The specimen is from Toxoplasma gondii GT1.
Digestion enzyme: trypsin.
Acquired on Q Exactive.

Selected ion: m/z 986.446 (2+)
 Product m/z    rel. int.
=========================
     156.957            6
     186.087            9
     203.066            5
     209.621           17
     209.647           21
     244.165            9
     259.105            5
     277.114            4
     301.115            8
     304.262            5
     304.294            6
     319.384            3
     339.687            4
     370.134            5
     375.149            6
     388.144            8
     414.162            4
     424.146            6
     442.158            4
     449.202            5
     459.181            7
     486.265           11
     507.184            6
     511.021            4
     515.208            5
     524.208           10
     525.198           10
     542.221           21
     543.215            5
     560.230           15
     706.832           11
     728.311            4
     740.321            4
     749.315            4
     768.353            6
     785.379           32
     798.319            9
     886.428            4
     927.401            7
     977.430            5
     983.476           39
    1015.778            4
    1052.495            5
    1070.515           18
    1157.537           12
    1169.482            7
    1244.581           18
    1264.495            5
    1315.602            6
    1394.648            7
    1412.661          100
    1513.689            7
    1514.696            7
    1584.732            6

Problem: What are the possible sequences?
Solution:
  SDGQATPASSSPTPSDQNPK (prob. 0.99)

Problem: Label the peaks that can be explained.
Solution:
mz,ion
186.087,int GQ
203.066,b(2)
244.165,y(2)
301.115,int DGQ
370.134,b(4)-H2O
388.144,b(4)
442.158,b(5)-NH3
459.181,b(5)
486.265,y(4)
542.221,b(6)-H2O
560.230,b(6)
706.832,y(14) 2+
728.311,b(8)
768.353,y(7)-NH3
785.379,y(7)
798.319,b(9)-NH3
886.428,y(8)
977.430,precursor-H2O 2+
983.476,y(9)
1052.495,y(10)-H2O
1070.515,y(10)
1157.537,y(11)
1244.581,y(12)
1315.602,y(13)
1394.648,y(14)-H2O
1412.661,y(14)
1513.689,y(15)
1514.696,y(15) isotope
1584.732,y(16)

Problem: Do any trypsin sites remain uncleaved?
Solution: It has none.

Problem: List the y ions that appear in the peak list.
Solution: y2, y4, y7, y8, y9, y10, y11, y12, y13, y14, y15 and y16.

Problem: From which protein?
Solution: Uncharacterized protein (TGGT1_306920, S7W7J1), residues 70 to 89.

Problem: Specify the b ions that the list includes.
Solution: b2, b4, b5, b6 and b8.